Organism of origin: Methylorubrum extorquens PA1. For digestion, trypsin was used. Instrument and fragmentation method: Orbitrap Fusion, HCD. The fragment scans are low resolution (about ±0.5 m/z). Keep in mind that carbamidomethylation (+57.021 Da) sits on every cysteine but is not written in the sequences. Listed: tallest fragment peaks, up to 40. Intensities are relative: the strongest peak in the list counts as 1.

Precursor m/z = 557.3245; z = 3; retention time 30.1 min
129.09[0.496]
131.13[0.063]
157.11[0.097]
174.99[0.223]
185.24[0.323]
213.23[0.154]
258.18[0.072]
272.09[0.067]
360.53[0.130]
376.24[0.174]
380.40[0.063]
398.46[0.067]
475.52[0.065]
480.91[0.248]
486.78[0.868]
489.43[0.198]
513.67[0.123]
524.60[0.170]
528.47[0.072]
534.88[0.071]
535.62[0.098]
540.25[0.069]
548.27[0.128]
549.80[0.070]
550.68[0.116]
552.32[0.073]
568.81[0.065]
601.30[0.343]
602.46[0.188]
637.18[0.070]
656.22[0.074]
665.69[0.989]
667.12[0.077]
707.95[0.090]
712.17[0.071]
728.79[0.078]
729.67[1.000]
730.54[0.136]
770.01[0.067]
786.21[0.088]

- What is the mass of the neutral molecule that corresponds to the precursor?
  Result 1668.952 Da; calc: (m/z − 1.00728) × 3.

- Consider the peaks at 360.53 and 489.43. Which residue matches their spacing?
  The gap amounts to 128.90; the matching residue is glutamate (E) at residue mass 129.04.

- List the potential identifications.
  VLKETGAGAIKLEGGAR
P(correct): 99%

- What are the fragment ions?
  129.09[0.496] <unknown>
131.13[0.063] <unknown>
157.11[0.097] <y1-H2O>
174.99[0.223] <y1>
185.24[0.323] <a2>
213.23[0.154] <b2>
258.18[0.072] <unknown>
272.09[0.067] <unknown>
360.53[0.130] <y4>
376.24[0.174] <unknown>
380.40[0.063] <unknown>
398.46[0.067] <unknown>
475.52[0.065] <unknown>
480.91[0.248] <unknown>
486.78[0.868] <y10++ or y15+++>
489.43[0.198] <y5>
513.67[0.123] <unknown>
524.60[0.170] <y16+++>
528.47[0.072] <unknown>
534.88[0.071] <b11++>
535.62[0.098] <unknown>
540.25[0.069] <unknown>
548.27[0.128] <unknown>
549.80[0.070] <unknown>
550.68[0.116] <y12++>
552.32[0.073] <unknown>
568.81[0.065] <unknown>
601.30[0.343] <y13++>
602.46[0.188] <unknown>
637.18[0.070] <unknown>
656.22[0.074] <b13++>
665.69[0.989] <y14++>
667.12[0.077] <unknown>
707.95[0.090] <unknown>
712.17[0.071] <unknown>
728.79[0.078] <unknown>
729.67[1.000] <y15++>
730.54[0.136] <unknown>
770.01[0.067] <unknown>
786.21[0.088] <y16++>

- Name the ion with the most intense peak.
  The signal at m/z 729.67 is annotated y15++: the last 15 residues (KETGAGAIKLEGGAR), charge 2+.

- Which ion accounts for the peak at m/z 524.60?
  m/z 524.60 is y16+++: the last 16 residues (LKETGAGAIKLEGGAR), charge 3+.

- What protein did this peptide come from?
  3-methyl-2-oxobutanoate hydroxymethyltransferase (panB, A9W3L5), residues 109 to 125.